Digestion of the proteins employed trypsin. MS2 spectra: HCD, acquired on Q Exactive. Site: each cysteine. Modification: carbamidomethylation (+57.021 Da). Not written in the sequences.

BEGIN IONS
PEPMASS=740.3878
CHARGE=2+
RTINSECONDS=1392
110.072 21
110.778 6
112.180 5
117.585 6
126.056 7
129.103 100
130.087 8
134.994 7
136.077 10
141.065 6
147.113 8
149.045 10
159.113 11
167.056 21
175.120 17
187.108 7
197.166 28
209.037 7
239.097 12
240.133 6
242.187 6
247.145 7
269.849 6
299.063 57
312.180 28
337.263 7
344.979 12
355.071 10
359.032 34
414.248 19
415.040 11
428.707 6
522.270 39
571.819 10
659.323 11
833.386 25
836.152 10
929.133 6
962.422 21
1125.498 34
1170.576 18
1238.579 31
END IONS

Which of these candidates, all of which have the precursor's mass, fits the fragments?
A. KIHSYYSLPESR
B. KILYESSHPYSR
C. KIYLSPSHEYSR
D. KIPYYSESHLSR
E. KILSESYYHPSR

KILYESSHPYSR, option B. Ion matches (b and y): 3 for A, 8 for B, 4 for C, 3 for D and 5 for E.

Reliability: 99%
What each peak is: 110.07 [imm H], 136.08 [imm Y], 175.12 [y1], 242.19 [b2], 337.26 [b3-H2O], 522.27 [y4], 659.32 [y5], 833.39 [y7], 962.42 [y8], 1125.50 [y9], 1238.58 [y10]